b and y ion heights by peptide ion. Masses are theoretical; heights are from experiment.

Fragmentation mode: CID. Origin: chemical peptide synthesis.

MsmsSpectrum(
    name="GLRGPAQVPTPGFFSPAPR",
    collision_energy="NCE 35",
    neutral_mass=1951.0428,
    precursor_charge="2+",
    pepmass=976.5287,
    masses=[272.172, 327.214, 343.209, 384.235, 440.262, 481.288, 488.256, 489.280, 527.294, 538.780, 552.325, 566.317, 587.306, 636.840, 639.851, 674.362, 680.384, 700.870, 713.385, 736.388, 779.452, 784.915, 805.428, 813.425, 821.430, 840.946, 876.505, 878.452, 889.473, 891.476, 948.018, 977.553, 1074.605, 1076.552, 1131.627, 1173.605, 1272.674, 1278.695, 1400.732, 1425.764, 1471.769, 1512.796, 1568.822, 1609.849, 1625.844, 1680.886, 1777.938],
    heights=[1, 6, 1, 2, 8, 1, 1, 1, 4, 1, 2, 1, 1, 1, 1, 5, 10, 1, 1, 1, 15, 1, 2, 2, 2, 1, 2, 2, 1, 8, 3, 1, 1, 3, 3, 100, 23, 5, 4, 8, 2, 13, 7, 1, 24, 11, 2],
    assignment=["y2", "b3", "y3", "b4", "y4", "b5", "y9++", "b10++", "y5", "y10++", "b6", "b12++", "y11++", "y12++", "b13++", "y6", "b7", "y13++", "b14++", "y14++", "b8", "y15++", "b16++", "y16++", "y7", "b17++", "b9", "y8", "b18++", "y17++", "y18++", "b10", "b11", "y10", "b12", "y11", "y12", "b13", "y13", "b14", "y14", "b15", "y15", "b16", "y16", "b17", "b18"]
)

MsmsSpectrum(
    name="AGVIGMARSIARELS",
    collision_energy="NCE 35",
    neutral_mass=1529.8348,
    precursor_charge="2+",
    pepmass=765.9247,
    masses=[219.134, 228.134, 341.218, 348.177, 388.219, 398.240, 422.229, 466.270, 504.278, 514.289, 529.280, 567.308, 575.315, 592.340, 595.819, 600.317, 652.361, 656.861, 688.399, 701.895, 713.403, 730.406, 756.419, 775.431, 843.451, 931.532, 956.535, 1002.569, 1027.572, 1133.609, 1183.673, 1190.631, 1303.715, 1312.715, 1425.799, 1459.805],
    heights=[1, 5, 5, 1, 3, 3, 1, 4, 13, 4, 10, 6, 15, 45, 6, 6, 20, 100, 13, 11, 76, 14, 64, 21, 10, 3, 22, 4, 16, 1, 2, 2, 1, 3, 1, 1],
    assignment=["y2", "b3", "b4", "y3", "y7++", "b5", "b9++", "y8++", "y4", "b11++", "b6", "y10++", "y5", "b12++", "y11++", "b7", "y12++", "b13++", "y6", "y13++", "b14++", "y14++", "b8", "y7", "b9", "y8", "b10", "y9", "b11", "y10", "b12", "y11", "y12", "b13", "b14", "y14"]
)

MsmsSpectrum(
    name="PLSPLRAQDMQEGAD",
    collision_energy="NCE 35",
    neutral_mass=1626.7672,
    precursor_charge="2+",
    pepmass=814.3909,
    masses=[262.103, 298.176, 368.229, 391.146, 395.229, 432.259, 489.772, 508.313, 519.205, 555.292, 617.280, 619.322, 650.245, 664.414, 665.806, 683.843, 709.322, 712.354, 735.451, 747.872, 765.272, 863.510, 893.331, 964.368, 978.537, 1109.577, 1120.469, 1233.553, 1237.636, 1330.606, 1366.678, 1417.638, 1530.722],
    heights=[1, 17, 2, 14, 1, 1, 4, 3, 12, 5, 1, 14, 15, 17, 10, 71, 26, 41, 14, 100, 6, 36, 5, 6, 43, 36, 9, 1, 37, 27, 7, 22, 2],
    assignment=["y3", "b3", "b7++", "y4", "b4", "b8++", "b9++", "b5", "y5", "b10++", "y11++", "b11++", "y6", "b6", "y12++", "b12++", "y13++", "b13++", "b7", "b14++", "y7", "b8", "y8", "y9", "b9", "b10", "y10", "y11", "b11", "y12", "b12", "y13", "y14"]
)

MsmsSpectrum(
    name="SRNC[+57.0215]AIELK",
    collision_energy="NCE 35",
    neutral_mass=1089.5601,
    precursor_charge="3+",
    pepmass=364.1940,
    masses=[122.574, 147.113, 179.595, 195.123, 244.140, 251.665, 259.611, 260.197, 287.184, 295.129, 351.671, 358.183, 367.199, 389.239, 416.193, 424.221, 472.735, 502.271, 502.324, 518.214, 573.361, 589.251, 702.335, 733.391, 831.378],
    heights=[1, 13, 1, 2, 3, 12, 7, 9, 9, 85, 34, 25, 1, 24, 9, 11, 5, 100, 100, 7, 9, 10, 1, 1, 1],
    assignment=["b2++", "y1", "b3++", "y3++", "b2", "y4++", "b4++", "y2", "y5++", "b5++", "b6++", "b3", "y6++", "y3", "b7++", "y7++", "b8++", "y8++", "y4", "b4", "y5", "b5", "b6", "y6", "b7"]
)

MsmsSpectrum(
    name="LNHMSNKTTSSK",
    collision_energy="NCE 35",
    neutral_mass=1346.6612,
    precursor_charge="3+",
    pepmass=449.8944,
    masses=[147.113, 183.100, 228.134, 234.145, 262.140, 292.136, 321.177, 326.187, 349.158, 365.193, 383.209, 413.205, 422.225, 426.725, 463.729, 492.245, 496.234, 514.253, 523.272, 557.769, 560.774, 583.266, 601.285, 617.796, 651.367, 697.309, 765.410, 825.404, 852.442, 926.451, 983.483, 1027.499],
    heights=[6, 6, 10, 2, 4, 5, 8, 5, 4, 9, 10, 18, 28, 24, 12, 21, 10, 6, 30, 9, 100, 14, 18, 24, 2, 6, 1, 4, 3, 1, 1, 1],
    assignment=["y1", "b3++", "b2", "y2", "y5++", "b5++", "y3", "y6++", "b6++", "b3", "y7++", "b7++", "y4", "y8++", "b8++", "y9++", "b4", "b9++", "y5", "b10++", "y10++", "b5", "b11++", "y11++", "y6", "b6", "y7", "b7", "y8", "b8", "y9", "b9"]
)

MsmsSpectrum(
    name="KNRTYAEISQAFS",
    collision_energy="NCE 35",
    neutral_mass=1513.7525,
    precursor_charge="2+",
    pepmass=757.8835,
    masses=[243.145, 253.118, 324.155, 367.701, 399.246, 432.222, 452.214, 488.764, 500.294, 532.280, 539.246, 596.309, 631.828, 636.815, 652.330, 663.357, 705.362, 734.394, 781.373, 852.410, 863.437, 976.521, 1015.473, 1063.553, 1116.521, 1191.612, 1262.649, 1272.622, 1386.665, 1409.717],
    heights=[1, 2, 1, 1, 2, 1, 2, 3, 2, 3, 5, 14, 46, 1, 5, 5, 100, 8, 1, 1, 17, 31, 1, 4, 1, 5, 5, 2, 5, 1],
    assignment=["b2", "y2", "y3", "b6++", "b3", "b7++", "y4", "b8++", "b4", "b9++", "y5", "b10++", "b11++", "y11++", "y6", "b5", "b12++", "b6", "y7", "y8", "b7", "b8", "y9", "b9", "y10", "b10", "b11", "y11", "y12", "b12"]
)

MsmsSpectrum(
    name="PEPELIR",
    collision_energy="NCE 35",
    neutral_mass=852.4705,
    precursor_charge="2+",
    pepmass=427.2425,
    masses=[175.119, 227.103, 288.203, 314.195, 324.155, 378.716, 401.287, 453.198, 530.330, 566.282, 627.382, 679.366, 756.425],
    heights=[1, 37, 1, 10, 1, 1, 1, 1, 1, 1, 100, 1, 2],
    assignment=["y1", "b2", "y2", "y5++", "b3", "y6++", "y3", "b4", "y4", "b5", "y5", "b6", "y6"]
)

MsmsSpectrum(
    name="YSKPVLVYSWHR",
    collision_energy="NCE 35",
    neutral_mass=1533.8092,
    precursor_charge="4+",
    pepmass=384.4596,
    masses=[156.593, 175.119, 190.102, 195.768, 238.629, 250.122, 251.103, 283.145, 288.163, 293.148, 312.178, 320.840, 344.705, 374.680, 379.198, 394.239, 424.214, 454.240, 475.771, 476.250, 480.756, 498.257, 519.287, 530.290, 575.319, 578.817, 585.289, 688.403, 748.353, 787.471, 847.421, 950.535, 960.505, 1037.567],
    heights=[2, 4, 1, 1, 1, 6, 7, 11, 6, 5, 9, 13, 12, 65, 1, 3, 100, 1, 3, 3, 46, 7, 7, 3, 13, 40, 19, 10, 8, 2, 1, 1, 1, 1],
    assignment=["y2++", "y1", "b3++", "y4+++", "b4++", "y5+++", "b2", "y6+++", "b5++", "y4++", "y2", "y7+++", "b6++", "y5++", "b3", "b7++", "y6++", "b11+++", "b8++", "b4", "y7++", "y3", "b9++", "y8++", "b5", "y9++", "y4", "b6", "y5", "b7", "y6", "b8", "y7", "b9"]
)